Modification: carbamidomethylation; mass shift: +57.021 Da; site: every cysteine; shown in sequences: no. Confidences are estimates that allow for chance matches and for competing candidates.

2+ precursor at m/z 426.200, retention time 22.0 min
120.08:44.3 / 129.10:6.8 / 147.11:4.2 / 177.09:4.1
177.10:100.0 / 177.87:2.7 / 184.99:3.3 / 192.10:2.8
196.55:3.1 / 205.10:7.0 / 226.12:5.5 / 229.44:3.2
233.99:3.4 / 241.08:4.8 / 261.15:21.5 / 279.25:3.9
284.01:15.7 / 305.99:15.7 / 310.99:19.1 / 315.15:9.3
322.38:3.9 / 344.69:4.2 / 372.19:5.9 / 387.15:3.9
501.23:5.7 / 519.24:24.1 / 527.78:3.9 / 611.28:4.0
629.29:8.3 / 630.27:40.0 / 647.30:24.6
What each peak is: 147.11 is y1, 261.15 is y2, 519.24 is y4, 647.30 is y5, 205.10 is b2, 129.10 is y1-H2O, 372.19 is y3-H2O, 501.23 is y4-H2O, 629.29 is y5-H2O, 630.27 is y5-NH3, 315.15 is b3-H2O, 177.10 is a2, 387.15 is int(QEE), 120.08 is imm F
Best match: GFQEENK
Posterior probability: 90%
Modifications: none
Calculated mass: 850.3821 Da
Protein match: Protein chibby homolog 2 (CBY2, Q8NA61)
Protein's organism: Homo sapiens
Observed mass: 850.385 Da

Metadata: The sample was prepared from Homo sapiens. Proteolysis: trypsin. The data were collected using HCD fragmentation.